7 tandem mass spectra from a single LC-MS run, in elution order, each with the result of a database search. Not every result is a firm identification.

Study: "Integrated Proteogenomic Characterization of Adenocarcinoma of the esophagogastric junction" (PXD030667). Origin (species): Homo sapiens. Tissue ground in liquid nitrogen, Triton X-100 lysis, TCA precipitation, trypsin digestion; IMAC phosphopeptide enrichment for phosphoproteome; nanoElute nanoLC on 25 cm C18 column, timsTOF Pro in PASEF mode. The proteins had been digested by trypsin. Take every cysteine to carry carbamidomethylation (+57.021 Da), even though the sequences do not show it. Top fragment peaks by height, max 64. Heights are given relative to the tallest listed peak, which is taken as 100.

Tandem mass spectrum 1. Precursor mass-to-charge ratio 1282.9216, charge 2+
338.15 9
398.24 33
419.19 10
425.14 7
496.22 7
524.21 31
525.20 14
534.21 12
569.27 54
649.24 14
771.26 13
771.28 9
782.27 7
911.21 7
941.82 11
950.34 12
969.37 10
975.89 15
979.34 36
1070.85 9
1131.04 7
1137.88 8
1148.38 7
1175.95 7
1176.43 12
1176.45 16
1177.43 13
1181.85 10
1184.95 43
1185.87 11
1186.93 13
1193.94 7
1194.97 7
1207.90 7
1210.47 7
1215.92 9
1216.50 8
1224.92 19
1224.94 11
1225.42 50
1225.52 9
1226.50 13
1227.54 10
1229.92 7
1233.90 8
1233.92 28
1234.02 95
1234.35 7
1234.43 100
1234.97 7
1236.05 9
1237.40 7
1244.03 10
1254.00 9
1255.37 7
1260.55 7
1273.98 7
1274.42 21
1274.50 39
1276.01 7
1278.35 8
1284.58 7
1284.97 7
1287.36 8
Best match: DGDHVCSPTGPASS[+79.9663]S[+79.9663]GEDDDEDR
Reliability: 0.35
Alternatives: DGDHVCSPTGPAS[+79.9663]SS[+79.9663]GEDDDEDR [0.25]; DGDHVCSPTGPAS[+79.9663]S[+79.9663]SGEDDDEDR [0.15]
The site of the modification is ambiguous.
Annotated peaks for the first candidate: y22 2+ at 1225.42 | b5 at 524.21 | p-H3PO4 2+ at 1233.92 | p-NH3 2+ at 1274.42 | b12-H2O at 1176.45 | y5 at 649.24 | y8 at 950.34 | y22-H3PO4 2+ at 1176.43 | y4 at 534.21 | b9 at 969.37 | y3 at 419.19 | y19 2+ at 1070.85 | b7 at 771.28 | a5 at 496.22 | b4 at 425.14

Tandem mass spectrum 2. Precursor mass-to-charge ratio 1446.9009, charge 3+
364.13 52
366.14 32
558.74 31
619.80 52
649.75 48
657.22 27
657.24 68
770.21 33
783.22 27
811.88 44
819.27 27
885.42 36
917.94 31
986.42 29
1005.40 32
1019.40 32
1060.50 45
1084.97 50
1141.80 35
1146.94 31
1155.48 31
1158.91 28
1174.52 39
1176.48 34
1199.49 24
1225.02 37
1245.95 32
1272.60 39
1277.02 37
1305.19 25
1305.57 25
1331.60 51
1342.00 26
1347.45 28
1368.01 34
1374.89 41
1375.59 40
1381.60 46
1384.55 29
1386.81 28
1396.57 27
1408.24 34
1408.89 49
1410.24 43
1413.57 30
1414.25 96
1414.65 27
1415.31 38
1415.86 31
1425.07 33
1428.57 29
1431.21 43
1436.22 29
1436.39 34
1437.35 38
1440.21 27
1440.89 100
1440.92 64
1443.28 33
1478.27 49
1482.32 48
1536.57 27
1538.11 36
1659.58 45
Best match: not identified

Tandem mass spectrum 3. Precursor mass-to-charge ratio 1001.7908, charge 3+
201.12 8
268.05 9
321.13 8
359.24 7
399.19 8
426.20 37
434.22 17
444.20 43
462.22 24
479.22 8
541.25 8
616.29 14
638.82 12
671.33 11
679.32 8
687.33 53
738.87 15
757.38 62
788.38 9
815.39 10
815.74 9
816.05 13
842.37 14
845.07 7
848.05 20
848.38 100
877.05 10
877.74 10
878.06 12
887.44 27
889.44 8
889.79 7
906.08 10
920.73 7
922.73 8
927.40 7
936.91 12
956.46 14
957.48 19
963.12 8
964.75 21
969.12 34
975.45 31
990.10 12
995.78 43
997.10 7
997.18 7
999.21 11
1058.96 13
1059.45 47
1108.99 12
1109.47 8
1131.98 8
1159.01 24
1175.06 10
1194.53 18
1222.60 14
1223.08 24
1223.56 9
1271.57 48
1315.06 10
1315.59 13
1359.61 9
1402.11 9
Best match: LSSSSPGATVS[+79.9663]PSSSDAEYDKLPDADLAR
Reliability: 0.85
Alternatives: none
PTMs: phosphorylation on S11
Calculated monoisotopic mass: 3002.3394 Da
Precursor mass error: +3.7 ppm
Stretches of unproven order: L1-S2, P6-G7, P12-D16, A17-E18, Y19-L22, P23-D26, L27-R29
Annotated peaks: y7 at 757.38 | b8 at 687.33 | y24 2+ at 1271.57 | b5-H2O at 444.20 | p-H2O 3+ at 995.78 | p-H3PO4 3+ at 969.12 | y18 2+ at 975.45 | b10 at 887.44 | y21 2+ at 1159.01 | b5 at 462.22 | y22 2+ at 1194.53 | a5 at 434.22 | y13 2+ at 738.87 | b7 at 616.29 | y24-H3PO4 2+ at 1222.60 | b11-H3PO4 at 956.46 | y19 2+ at 1058.96 | y11 2+ at 638.82 | y25 2+ at 1315.06 | b9 at 788.38 | y27 2+ at 1402.11 | b2 at 201.12 | b6-H2O at 541.25 | y3 at 359.24

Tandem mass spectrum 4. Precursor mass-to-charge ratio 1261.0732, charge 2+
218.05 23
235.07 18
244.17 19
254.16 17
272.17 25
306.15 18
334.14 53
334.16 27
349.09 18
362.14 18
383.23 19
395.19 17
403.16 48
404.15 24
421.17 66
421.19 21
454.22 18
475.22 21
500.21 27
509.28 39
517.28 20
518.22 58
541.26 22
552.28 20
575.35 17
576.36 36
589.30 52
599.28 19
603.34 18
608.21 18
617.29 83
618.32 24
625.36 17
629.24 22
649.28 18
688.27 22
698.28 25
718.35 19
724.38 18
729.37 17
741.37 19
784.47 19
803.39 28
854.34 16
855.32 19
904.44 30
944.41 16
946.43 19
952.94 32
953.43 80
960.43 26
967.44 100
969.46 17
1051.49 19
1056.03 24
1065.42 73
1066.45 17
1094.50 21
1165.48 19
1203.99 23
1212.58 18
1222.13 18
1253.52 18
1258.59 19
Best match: SM[+15.9949]VSPVPSPTGTISVPNSCPAS[+79.9663]PR
Reliability: 0.90
Alternatives: none
PTMs: oxidation on M2 and phosphorylation on S22
Calculated monoisotopic mass: 2520.1390 Da
Precursor mass error: -2.8 ppm
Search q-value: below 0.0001
Stretches of unproven order: S1-M2, P7-V15, P16-S22, P23-R24
Annotated peaks: y9-H3PO4 at 967.44 | b6 at 617.29 | y9 at 1065.42 | b4 at 421.17 | b5 at 518.22 | b3 at 334.14 | a6 at 589.30 | b4-H2O at 403.16 | y5-H3PO4 at 509.28 | y18 2+ at 952.94 | b5-H2O at 500.21 | y2 at 272.17 | internal PSPTGT at 541.26 | y21 2+ at 1094.50 | b6-H2O at 599.28 | b2 at 235.07 | a3 at 306.15 | y2-H2O at 254.16 | y18-NH3 2+ at 944.41

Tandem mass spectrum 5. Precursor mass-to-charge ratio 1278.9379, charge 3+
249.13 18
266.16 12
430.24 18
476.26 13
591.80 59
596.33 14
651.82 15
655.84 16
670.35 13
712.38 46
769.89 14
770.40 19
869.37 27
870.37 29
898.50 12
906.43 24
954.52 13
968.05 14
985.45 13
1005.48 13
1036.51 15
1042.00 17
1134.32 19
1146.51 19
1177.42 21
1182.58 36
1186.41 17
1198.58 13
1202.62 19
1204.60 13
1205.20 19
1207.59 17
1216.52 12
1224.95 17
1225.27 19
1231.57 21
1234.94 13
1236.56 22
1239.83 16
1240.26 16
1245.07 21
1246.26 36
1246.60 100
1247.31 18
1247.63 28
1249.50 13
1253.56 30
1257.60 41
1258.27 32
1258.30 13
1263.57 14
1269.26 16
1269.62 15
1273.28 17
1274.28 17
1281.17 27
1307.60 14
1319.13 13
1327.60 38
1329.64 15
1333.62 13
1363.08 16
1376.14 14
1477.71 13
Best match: KHNLFEDNM[+15.9949]ALPS[+79.9663]ESVSSLTDLKPPTGSNQASPAR
Reliability: 0.15
Alternatives: KHNLFEDNM[+15.9949]ALPSESVSS[+79.9663]LTDLKPPTGSNQASPAR [0.15]; KHNLFEDNM[+15.9949]ALPSES[+79.9663]VSSLTDLKPPTGSNQASPAR [0.15]; KHNLFEDNM[+15.9949]ALPSESVS[+79.9663]SLTDLKPPTGSNQASPAR [0.15]
The site of the modification is ambiguous.
Annotated peaks for the first candidate: p-H3PO4 3+ 13C at 1246.60 | y12 2+ at 591.80 | y14 2+ at 712.38 | p-CH4SO 3+ at 1257.60 | y12 at 1182.58 | p-H3PO4 3+ at 1246.26 | y24-NH3 2+ at 1245.07 | b2-NH3 at 249.13 | y4 at 430.24 | p-NH3 3+ at 1273.28 | y13 2+ at 655.84 | b11 at 1329.64 | y15 2+ at 769.89 | b4-NH3 at 476.26 | y24-H3PO4 2+ at 1204.60 | b2 at 266.16 | b10 at 1216.52

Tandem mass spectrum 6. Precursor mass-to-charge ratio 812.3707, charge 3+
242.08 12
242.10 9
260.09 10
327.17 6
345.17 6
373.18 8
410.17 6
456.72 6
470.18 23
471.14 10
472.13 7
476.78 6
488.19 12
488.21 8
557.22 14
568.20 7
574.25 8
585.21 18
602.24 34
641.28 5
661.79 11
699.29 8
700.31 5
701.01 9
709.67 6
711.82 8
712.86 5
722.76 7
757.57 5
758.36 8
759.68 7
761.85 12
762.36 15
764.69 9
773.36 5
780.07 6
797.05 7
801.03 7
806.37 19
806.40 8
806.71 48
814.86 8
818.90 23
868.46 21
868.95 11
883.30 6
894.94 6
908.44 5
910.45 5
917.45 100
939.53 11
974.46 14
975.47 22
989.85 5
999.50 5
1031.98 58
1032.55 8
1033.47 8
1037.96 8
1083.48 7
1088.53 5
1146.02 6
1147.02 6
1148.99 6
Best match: GSDIDNPTLTVMDISPPSRS[+79.9663]PR
Reliability: 0.45
Alternatives: GSDIDNPTLTVMDIS[+79.9663]PPSRSPR [0.30]; GSDIDNPTLTVMDISPPS[+79.9663]RSPR [0.15]
The site of the modification is ambiguous.
Annotated peaks for the first candidate: y16 2+ at 917.45 | y18 2+ at 1031.98 | p-NH3 3+ at 806.71 | b6 at 602.24 | b5-H2O at 470.18 | y16-H3PO4 2+ at 868.46 | p-H2O 3+ at 806.37 | b6-NH3 at 585.21 | y17 2+ at 974.46 | b3-H2O at 242.08 | b5 at 488.19 | y13 2+ at 761.85 | y11 2+ at 661.79 | b3 at 260.09 | b7 at 699.29 | a6 at 574.25 | b4 at 373.18 | y19 2+ at 1088.53 | y13-H3PO4 2+ at 712.86 | y16-H2O 2+ at 908.44

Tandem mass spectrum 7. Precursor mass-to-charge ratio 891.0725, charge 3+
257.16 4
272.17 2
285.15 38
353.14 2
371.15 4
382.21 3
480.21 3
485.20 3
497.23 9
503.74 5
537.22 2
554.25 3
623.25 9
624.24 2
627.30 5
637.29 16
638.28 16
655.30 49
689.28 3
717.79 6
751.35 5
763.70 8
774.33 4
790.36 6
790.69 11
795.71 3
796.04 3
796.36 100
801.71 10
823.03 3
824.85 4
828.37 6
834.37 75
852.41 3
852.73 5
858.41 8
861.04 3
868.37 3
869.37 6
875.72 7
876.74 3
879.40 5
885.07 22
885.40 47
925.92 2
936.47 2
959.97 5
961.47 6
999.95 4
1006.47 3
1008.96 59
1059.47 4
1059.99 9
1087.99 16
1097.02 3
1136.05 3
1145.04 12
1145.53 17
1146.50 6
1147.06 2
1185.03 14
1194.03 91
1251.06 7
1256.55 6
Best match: GLNPDGTPALSTLGGFS[+79.9663]PASKPSS[+79.9663]PR
Reliability: 0.80
Alternatives: GLNPDGTPALSTLGGFS[+79.9663]PASKPS[+79.9663]SPR [0.20]
The site of the modification is ambiguous.
Annotated peaks for the first candidate: y23 3+ at 796.36 | y23 2+ at 1194.03 | y24 3+ at 834.37 | y19 2+ at 1008.96 | b7 at 655.30 | p-NH3 3+ at 885.40 | b3 at 285.15 | p-H2O 3+ at 885.07 | b7-H2O at 637.29 | b7-NH3 at 638.28 | y21 2+ at 1087.99 | y23-H2O 2+ at 1185.03 | y23-H3PO4 2+ at 1145.04 | y5 at 623.25 | b5 at 497.23 | p-H3PO4 3+ at 858.41 | y24 2+ at 1251.06 | y13 2+ at 717.79 | y19-H3PO4 2+ at 959.97 | a7 at 627.30 | y6 at 751.35 | y9 2+ at 503.74 | y15 2+ at 824.85 | internal PDGT at 371.15 | y14 2+ at 774.33 | a3 at 257.16 | y20 2+ at 1059.47 | y19-H2O 2+ at 999.95 | y16 2+ at 868.37 | b4 at 382.21 | b5-NH3 at 480.21 | b6 at 554.25 | y9 at 1006.47 | y12 2+ at 689.28 | b10 at 936.47 | y2 at 272.17 | b6-NH3 at 537.22